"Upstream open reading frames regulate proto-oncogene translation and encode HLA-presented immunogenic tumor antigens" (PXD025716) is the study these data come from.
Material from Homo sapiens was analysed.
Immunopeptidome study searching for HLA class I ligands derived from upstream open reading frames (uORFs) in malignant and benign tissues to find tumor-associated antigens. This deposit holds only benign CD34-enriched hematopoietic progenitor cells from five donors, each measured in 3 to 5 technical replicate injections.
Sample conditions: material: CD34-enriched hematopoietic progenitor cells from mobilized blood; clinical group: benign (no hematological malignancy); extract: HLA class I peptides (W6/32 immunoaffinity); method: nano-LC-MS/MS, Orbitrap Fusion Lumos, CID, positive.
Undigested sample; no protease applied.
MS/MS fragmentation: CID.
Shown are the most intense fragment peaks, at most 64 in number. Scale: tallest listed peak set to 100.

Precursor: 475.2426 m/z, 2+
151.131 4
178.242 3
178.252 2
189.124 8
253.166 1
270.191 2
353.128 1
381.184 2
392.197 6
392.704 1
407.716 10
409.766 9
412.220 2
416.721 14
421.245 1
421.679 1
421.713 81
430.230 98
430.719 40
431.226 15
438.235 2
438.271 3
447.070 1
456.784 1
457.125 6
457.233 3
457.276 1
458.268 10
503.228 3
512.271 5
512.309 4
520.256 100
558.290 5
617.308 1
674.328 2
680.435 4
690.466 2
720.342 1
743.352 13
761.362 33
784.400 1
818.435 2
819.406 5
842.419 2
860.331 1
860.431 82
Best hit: FPFQPGSVA (confidence 99%)
Mods: none
Calculated mass: 948.4705 Da
Explained intensity: 60%
Backbone bonds with an ion: 6 of 8
Order not shown by the fragments: F1-F3
Peak labels:
189.12 → y2+
392.20 → b3+
412.22 → y5-H2O+
430.23 → y5+
503.23 → b4-NH3+
520.26 → b4+
558.29 → y6+
617.31 → b5+
674.33 → b6+
743.35 → b7-H2O+
761.36 → b7+
784.40 → y8-H2O+
842.42 → b8-H2O+
860.43 → b8+